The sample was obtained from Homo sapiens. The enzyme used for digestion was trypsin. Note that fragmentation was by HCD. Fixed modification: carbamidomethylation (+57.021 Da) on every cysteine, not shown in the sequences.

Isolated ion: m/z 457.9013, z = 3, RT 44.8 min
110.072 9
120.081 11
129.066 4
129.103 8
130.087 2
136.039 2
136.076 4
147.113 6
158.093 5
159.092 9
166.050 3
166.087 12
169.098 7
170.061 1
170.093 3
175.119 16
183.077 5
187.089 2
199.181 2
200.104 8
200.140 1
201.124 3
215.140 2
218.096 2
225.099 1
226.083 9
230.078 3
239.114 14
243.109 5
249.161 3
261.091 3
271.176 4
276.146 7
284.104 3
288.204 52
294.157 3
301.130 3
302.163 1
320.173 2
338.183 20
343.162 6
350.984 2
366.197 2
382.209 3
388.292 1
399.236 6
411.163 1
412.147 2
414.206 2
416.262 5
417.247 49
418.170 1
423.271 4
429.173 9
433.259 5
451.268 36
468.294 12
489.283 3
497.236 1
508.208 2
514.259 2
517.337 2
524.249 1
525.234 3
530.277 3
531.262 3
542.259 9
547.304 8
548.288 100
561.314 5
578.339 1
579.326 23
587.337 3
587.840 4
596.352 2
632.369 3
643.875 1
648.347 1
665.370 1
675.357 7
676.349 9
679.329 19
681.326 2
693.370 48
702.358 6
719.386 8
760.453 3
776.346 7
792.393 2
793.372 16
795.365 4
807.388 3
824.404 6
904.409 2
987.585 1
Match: HTVLQNMMQ(+0.98)LR
Confidence: very strong
Modified residues: deamidation on Q9
Chemical formula: C57H98N18O17S2
Monoisotopic mass: 1370.6799 Da
Precursor mass error: +1.6 ppm
Protein: Leucine-rich repeat-containing protein 49 (LRRC49, Q8IUZ0)
Location: 289-299
Order not shown by the fragments: H1-T2
Ion assignments: 175.119 y1 | 288.204 y2 | 417.247 y3 | 548.288 y4 | 679.329 y5 | 793.372 y6 | 239.114 b2 | 338.183 b3 | 451.268 b4 | 579.326 b5 | 693.370 b6 | 824.404 b7 | 158.093 y1-NH3 | 271.176 y2-NH3 | 399.236 y3-H2O | 530.277 y4-H2O | 531.262 y4-NH3 | 776.346 y6-NH3 | 904.409 y7-NH3 | 320.173 b3-H2O | 433.259 b4-H2O | 561.314 b5-H2O | 675.357 b6-H2O | 676.349 b6-NH3 | 807.388 b7-NH3 | 423.271 a4 | 665.370 a6 | 201.124 int(TV) | 243.109 int(QN) | 261.091 int(MQ(+0.98)) | 110.072 imm. H